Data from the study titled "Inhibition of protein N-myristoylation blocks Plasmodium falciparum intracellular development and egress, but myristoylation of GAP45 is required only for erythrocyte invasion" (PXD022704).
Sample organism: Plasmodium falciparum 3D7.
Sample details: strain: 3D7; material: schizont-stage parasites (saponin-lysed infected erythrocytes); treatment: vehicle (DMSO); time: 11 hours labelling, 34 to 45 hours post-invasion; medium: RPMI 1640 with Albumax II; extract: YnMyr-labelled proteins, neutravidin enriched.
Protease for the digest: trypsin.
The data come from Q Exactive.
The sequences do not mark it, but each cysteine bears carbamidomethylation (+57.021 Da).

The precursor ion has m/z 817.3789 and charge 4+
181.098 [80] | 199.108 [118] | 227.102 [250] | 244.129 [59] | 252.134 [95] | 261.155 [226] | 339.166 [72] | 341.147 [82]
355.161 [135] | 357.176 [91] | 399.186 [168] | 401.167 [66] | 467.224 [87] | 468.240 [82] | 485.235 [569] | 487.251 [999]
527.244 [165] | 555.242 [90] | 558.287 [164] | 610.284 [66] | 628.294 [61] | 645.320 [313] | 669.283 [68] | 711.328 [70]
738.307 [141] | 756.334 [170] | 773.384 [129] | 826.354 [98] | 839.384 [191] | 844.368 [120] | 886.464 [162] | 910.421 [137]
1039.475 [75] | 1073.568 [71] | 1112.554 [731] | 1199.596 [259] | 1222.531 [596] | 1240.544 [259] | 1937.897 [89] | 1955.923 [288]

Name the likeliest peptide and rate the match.
SPTAQPEQAENSAPTAEQTESPELQSAPENK
ID confidence: 0.99

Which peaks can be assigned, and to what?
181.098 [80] [internal PT-H2O] | 199.108 [118] [internal PT] | 227.102 [250] [internal PE] | 244.129 [59] [y4++] | 252.134 [95] [none] | 261.155 [226] [y2+] | 339.166 [72] [b4-H2O+] | 341.147 [82] [internal PEN]
355.161 [135] [internal QPE] | 357.176 [91] [b4+] | 399.186 [168] [internal PTAE] | 401.167 [66] [none] | 467.224 [87] [b5-H2O+] | 468.240 [82] [none] | 485.235 [569] [b5+] | 487.251 [999] [y4+]
527.244 [165] [internal PTAEQ] | 555.242 [90] [internal PEQAE] | 558.287 [164] [y5+] | 610.284 [66] [none] | 628.294 [61] [y6-NH3+] | 645.320 [313] [y6+] | 669.283 [68] [internal PEQAEN] | 711.328 [70] [b7+]
738.307 [141] [none] | 756.334 [170] [none] | 773.384 [129] [y7+] | 826.354 [98] [none] | 839.384 [191] [b8+] | 844.368 [120] [none] | 886.464 [162] [y8+] | 910.421 [137] [b9+]
1039.475 [75] [b10+] | 1073.568 [71] [none] | 1112.554 [731] [y10+] | 1199.596 [259] [y11+] | 1222.531 [596] [b12-H2O+] | 1240.544 [259] [b12+] | 1937.897 [89] [y18-H2O+] | 1955.923 [288] [y18+]

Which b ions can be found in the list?
b4, b5, b7, b8, b9, b10 and b12.

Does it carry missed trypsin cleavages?
None.